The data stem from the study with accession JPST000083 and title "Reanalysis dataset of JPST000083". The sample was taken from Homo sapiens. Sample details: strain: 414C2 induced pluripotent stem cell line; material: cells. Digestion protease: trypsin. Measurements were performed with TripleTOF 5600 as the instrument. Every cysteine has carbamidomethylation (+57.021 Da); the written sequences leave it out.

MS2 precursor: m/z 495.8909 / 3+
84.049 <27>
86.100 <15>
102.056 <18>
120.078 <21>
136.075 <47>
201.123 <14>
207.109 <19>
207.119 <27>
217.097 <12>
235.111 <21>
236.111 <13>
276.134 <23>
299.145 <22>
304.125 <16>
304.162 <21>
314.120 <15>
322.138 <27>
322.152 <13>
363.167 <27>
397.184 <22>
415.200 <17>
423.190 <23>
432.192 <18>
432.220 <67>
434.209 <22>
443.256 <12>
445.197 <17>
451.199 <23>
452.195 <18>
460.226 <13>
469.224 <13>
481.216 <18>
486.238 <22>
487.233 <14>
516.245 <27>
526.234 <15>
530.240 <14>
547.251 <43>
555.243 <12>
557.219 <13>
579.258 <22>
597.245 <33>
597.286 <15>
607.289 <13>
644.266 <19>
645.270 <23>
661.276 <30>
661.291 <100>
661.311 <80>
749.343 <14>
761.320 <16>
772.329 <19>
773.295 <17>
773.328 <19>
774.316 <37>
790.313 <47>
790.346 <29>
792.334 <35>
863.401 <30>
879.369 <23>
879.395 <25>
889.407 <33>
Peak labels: 304.162: y2 +ER, 432.220: y3 +Q, 547.251: y4 +D, 661.291: y5 +N, 790.346: y6 +E, 889.407: y7 +V, 445.197: y7 2+, 235.111: b2 +YA, 322.138: b3 +S, 415.200: y3-NH3, 644.266: y5-NH3, 772.329: y6-H2O, 773.295: y6-NH3, 217.097: b2-H2O, 304.125: b3-H2O, 451.199: b4-H2O, 579.258: b5-H2O, 207.109: a2, 363.167: internal-SFQ, 102.056: Imm-E, 136.075: Imm-Y
Plausible peptides:
1) YASFQVENDQER (confidence 0.99)
Modified residues: none; Molecular formula: C63H92N18O24; Monoisotopic mass: 1484.6532 Da; Precursor mass error: -1.6 ppm; Explained intensity: 40%; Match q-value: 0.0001; Protein: Protein transport protein Sec24C (SEC24C, P53992); Taxon: Homo sapiens; Order not fixed by the main ion series: Y1-A2, F4-Q5, E11-R12